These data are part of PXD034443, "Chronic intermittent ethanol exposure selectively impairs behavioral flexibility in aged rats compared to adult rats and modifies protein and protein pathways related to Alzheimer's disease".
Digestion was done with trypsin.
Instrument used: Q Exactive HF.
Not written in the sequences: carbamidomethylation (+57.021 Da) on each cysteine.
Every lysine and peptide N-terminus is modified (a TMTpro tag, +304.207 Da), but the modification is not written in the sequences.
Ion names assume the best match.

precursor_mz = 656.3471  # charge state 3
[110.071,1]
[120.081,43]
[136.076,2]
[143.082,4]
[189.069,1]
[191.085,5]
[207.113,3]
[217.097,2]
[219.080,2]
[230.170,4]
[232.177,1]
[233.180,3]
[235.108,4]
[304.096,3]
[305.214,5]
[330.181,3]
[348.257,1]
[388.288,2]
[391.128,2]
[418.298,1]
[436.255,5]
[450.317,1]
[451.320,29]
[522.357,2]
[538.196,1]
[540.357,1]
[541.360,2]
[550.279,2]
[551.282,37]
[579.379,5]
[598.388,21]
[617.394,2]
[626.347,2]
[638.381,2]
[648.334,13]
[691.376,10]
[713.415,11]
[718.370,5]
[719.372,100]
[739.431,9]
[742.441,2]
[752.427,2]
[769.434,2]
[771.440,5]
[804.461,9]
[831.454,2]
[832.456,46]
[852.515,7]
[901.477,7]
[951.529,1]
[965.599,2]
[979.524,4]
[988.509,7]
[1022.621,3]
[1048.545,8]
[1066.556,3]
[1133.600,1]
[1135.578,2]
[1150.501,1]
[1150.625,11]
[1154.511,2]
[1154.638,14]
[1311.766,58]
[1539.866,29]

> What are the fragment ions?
[(451.320, "y1"), (598.388, "y2"), (713.415, "y3"), (901.477, "y5"), (988.509, "y6"), (1135.578, "y7"), (436.255, "b1"), (551.282, "b2"), (648.334, "b3"), (719.372, "b4"), (832.456, "b5"), (979.524, "b6"), (1066.556, "b7"), (752.427, "y4-H2O"), (1048.545, "b7-H2O"), (691.376, "a4"), (804.461, "a5"), (951.529, "a6"), (189.069, "int MG"), (191.085, "int SM-CO"), (207.113, "int FS-CO"), (217.097, "int FS-H2O"), (219.080, "int SM"), (235.108, "int FS"), (304.096, "int MGD"), (391.128, "int SMGD"), (120.081, "immonium F"), (305.214, "intact tag")]

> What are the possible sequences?
MDPAIFSMGDFK (confidence 99%)

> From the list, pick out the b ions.
b1, b2, b3, b4, b5, b6 and b7.

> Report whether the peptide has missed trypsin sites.
None were missed.

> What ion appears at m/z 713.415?
The ion at m/z 713.415 is y3, corresponding to the last 3 residues (DFK), charge 1+.

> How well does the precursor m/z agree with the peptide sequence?
Calc. m/z 656.3469, error +0.3 ppm.